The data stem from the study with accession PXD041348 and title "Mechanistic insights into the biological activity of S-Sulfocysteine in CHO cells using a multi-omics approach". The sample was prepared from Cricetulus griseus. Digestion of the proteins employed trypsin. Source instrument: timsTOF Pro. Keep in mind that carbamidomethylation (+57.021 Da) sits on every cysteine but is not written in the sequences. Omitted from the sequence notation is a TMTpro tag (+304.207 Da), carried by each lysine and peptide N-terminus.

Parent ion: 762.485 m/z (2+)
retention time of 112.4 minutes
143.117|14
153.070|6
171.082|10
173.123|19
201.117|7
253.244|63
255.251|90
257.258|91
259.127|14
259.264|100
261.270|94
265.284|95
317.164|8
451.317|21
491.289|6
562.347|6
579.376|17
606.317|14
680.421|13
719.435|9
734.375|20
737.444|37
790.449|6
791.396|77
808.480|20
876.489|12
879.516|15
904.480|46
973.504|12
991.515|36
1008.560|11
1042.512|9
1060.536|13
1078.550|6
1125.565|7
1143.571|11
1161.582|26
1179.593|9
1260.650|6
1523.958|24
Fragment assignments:
  451.32 y1+
  1523.96 precursor+
Possible sequences:
- ELALQITK - 60%
Measured neutral mass: 1522.955 Da
Probably mixed in: WDQGLSSTVEAAGTQK (3+, m/z 762.74): y2+ 579.38, b2+ 606.32, b3+ 734.38, y4+ 737.44, b4+ 791.40, y5+ 808.48, y6+ 879.52, b5+ 904.48, b6+ 991.52, y7+ 1008.56, b7+ 1078.55, b8+ 1179.59